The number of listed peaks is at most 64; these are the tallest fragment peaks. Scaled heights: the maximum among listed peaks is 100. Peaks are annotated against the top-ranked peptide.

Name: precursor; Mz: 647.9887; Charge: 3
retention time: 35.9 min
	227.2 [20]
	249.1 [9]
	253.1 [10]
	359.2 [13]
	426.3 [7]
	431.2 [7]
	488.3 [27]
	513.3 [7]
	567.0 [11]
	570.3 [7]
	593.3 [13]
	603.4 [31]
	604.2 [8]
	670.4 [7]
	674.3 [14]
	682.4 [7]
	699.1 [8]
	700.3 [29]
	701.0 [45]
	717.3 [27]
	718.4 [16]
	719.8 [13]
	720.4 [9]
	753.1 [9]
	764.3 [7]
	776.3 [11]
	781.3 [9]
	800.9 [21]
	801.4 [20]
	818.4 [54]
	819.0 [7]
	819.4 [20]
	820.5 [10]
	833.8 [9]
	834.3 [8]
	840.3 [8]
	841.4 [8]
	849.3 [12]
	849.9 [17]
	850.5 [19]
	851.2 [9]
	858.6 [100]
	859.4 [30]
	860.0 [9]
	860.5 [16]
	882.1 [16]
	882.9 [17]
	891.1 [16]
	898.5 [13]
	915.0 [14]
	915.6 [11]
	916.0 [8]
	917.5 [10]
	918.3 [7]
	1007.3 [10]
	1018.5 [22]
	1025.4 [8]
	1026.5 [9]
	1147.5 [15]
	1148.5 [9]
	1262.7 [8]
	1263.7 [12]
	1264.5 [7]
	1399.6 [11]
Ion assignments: 359.2: y3 | 488.3: y4 | 603.4: y5 | 717.3: y6 | 818.4: y7 | 917.5: y8 | 1018.5: y9 | 1147.5: y10 | 1262.7: y11 | 1399.6: y12 | 764.3: y13^2 | 858.6: y15^2 | 915.0: y16^2 | 227.2: b2 | 1025.4: b9 | 513.3: b9^2 | 670.4: b12^2 | 801.4: y7-NH3 | 700.3: y12^2 or y6-NH3 | 840.3: b15-NH3^2 or b15-H2O^2 | 718.4: y6 isotope | 918.3: y8 isotope | 1148.5: y10 isotope
Hits:
1. LISTQHDETVTNDEIAR [firm]
Monoisotopic mass: 1940.9439 Da
Error: +0.2 ppm
Intensity explained: 48%
Precursor neutral mass: 1940.944 Da
Cleavage: one end was not made by the enzyme

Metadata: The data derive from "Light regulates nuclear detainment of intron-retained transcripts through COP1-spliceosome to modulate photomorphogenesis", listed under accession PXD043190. The sample originates from Arabidopsis thaliana. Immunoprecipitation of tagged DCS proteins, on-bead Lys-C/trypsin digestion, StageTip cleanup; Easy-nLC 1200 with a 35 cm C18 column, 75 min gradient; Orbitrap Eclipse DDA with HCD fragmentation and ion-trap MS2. Conditions of this sample: genotype: DCS5 overexpression (YFP tag); treatment: immunoprecipitation bait DCS5 (YFP tag). The digestion used trypsin. These are HCD spectra. The fragment scans are low resolution (about ±0.5 m/z).